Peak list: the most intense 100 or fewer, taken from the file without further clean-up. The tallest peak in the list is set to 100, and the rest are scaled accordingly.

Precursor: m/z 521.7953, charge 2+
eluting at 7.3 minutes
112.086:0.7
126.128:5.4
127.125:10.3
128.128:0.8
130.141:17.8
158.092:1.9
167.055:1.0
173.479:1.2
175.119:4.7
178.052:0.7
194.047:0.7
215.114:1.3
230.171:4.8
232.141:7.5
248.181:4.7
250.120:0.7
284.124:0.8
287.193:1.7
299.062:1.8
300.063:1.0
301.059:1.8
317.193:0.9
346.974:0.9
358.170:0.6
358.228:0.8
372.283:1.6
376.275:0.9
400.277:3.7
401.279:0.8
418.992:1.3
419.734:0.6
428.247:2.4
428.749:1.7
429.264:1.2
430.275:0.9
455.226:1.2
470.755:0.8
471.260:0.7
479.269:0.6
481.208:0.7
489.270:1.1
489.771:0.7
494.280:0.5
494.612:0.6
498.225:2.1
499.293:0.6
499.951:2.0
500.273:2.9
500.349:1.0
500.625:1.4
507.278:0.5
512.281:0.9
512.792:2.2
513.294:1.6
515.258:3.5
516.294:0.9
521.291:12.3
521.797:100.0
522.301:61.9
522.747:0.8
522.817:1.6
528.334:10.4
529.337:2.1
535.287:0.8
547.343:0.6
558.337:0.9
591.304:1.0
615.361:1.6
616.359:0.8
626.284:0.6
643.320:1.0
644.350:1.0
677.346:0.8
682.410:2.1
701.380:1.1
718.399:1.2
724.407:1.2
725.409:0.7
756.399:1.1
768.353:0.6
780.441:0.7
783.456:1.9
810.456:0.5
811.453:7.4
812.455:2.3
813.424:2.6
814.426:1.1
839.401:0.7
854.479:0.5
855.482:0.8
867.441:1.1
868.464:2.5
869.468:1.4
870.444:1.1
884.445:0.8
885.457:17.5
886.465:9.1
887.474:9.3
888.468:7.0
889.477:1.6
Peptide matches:
* (+229.16)-GIQPGEGR: 99%
Explained intensity: 67%
Bonds covered: 6 of 7
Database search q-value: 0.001
Protein's organism: Chlamydomonas reinhardtii
Order not shown by the fragments: P4-G5
Peak annotations: 521.797 precursor²⁺ | 522.301 precursor²⁺ iso1 | 130.141 tag reporter | 528.334 b3 | 127.125 tag reporter | 232.141 y2 | 811.453 b6 | 126.128 tag reporter | 230.171 cleaved tag | 175.119 y1 | 400.277 b2 | 515.258 y5 | 812.455 b6 iso1 | 512.792 precursor-H2O²⁺ | 529.337 b3 iso1 | 682.410 b5 | 158.092 y1-NH3 | 783.456 a6 | 287.193 b1 | 513.294 precursor-H2O²⁺ iso1 | 372.283 a2 | 215.114 y2-NH3 | 756.399 y7 | 643.320 y6 | 284.124 internal PGE | 128.128 tag reporter | 401.279 b2 iso1 | 112.086 R-NH3 immonium | 626.284 y6-NH3

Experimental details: In terms of species, the sample is from Chlamydomonas reinhardtii. The study examines extracellular vesicles released by the green microalga Chlamydomonas reinhardtii at different growth stages and under nitrogen depletion. EV proteomes were compared across logarithmic growth, nitrogen depletion and plateau (stationary) stage cultures, each in triplicate. Sample conditions: material: extracellular vesicles from culture medium. Peptides were generated by digestion with trypsin. Fragmentation was carried out by HCD, with Orbitrap Fusion as the instrument.